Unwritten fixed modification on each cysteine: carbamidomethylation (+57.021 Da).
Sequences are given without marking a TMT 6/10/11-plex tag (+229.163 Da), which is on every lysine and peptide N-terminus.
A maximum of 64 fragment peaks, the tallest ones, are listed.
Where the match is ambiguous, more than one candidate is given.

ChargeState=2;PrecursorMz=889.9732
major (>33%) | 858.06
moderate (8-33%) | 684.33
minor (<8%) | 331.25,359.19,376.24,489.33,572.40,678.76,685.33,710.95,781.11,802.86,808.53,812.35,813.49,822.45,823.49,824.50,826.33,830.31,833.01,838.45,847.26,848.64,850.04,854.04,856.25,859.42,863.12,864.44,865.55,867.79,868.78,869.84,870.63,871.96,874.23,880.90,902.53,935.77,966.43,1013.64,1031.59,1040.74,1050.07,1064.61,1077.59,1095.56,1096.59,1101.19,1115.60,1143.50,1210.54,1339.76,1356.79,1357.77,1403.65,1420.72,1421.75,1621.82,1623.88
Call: EPLDESGWM[+15.9949]IK 99%
PTMs: oxidation on M9 | Elemental formula: C74[13C]8H129N15[15N]2O24S | Theoretical neutral mass: 1777.9326 Da | Error: -0.4 ppm | Matched intensity: 17% | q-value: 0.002 | Observed mass: 1777.932 Da
Annotation: 684.33 is b4 | 1420.72 is y10 | 1095.56 is y7 | 710.95 is y10++ | 376.24 is y1 | 813.49 is b5 | 880.90 is p-H2O++ | 1421.75 is y10 13C | 1096.59 is y7 13C | 685.33 is b4 13C

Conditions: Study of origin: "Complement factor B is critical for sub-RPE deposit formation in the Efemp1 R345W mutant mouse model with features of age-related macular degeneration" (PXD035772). Taxon: Mus musculus. The proteins underwent trypsin digestion. Acquisition: CID on Orbitrap Fusion Lumos. Fragments were measured at unit resolution, so match them within 0.5 m/z.